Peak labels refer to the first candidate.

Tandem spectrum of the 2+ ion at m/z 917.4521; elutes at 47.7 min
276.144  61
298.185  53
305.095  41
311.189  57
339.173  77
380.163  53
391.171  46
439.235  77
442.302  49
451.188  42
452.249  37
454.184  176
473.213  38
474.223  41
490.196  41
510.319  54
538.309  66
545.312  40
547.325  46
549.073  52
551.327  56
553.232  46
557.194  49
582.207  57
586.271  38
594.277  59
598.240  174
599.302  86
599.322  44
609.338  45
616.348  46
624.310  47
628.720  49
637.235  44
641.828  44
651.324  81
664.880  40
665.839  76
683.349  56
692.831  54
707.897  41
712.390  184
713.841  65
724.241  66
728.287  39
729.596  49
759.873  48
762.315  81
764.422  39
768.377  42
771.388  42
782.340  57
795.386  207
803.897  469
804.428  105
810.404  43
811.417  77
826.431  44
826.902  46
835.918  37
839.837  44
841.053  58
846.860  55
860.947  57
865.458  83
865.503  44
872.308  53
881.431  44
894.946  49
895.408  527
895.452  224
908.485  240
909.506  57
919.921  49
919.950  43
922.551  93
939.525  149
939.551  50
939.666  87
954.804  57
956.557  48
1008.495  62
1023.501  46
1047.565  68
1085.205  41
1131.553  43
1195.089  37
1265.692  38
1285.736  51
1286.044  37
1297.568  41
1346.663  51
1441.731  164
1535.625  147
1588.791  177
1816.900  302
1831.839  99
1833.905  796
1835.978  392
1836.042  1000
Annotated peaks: 454.184 = y3 +C[Carbamidomethyl]QF | 598.240 = y5 +GS | 895.408 = y8 +PTV | 1008.495 = y9 +I | 803.897 = y14++ | 439.235 = b4 | 538.309 = b5 +V | 826.431 = b7 +C[Carbamidomethyl]K | 939.525 = b8 +I | 1588.791 = y14-H2O | 795.386 = y14-NH3++ | 305.095 = internal-GSC[Carbamidomethyl] | 599.302 = internal-PNVC[Carbamidomethyl]K | 712.390 = internal-PNVC[Carbamidomethyl]KI
Sequence: NLPNVC[Carbamidomethyl]KIPTVGSC[Carbamidomethyl]QF
Match confidence: medium

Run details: Sample origin: Arabidopsis thaliana. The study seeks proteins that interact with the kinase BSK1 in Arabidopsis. Sample details: material: seedlings; time: 10 days; extract: anti-GFP immunoprecipitation. The enzyme used for digestion was trypsin. The measurements used timsTOF Pro as the mass spectrometer and CID for fragmentation.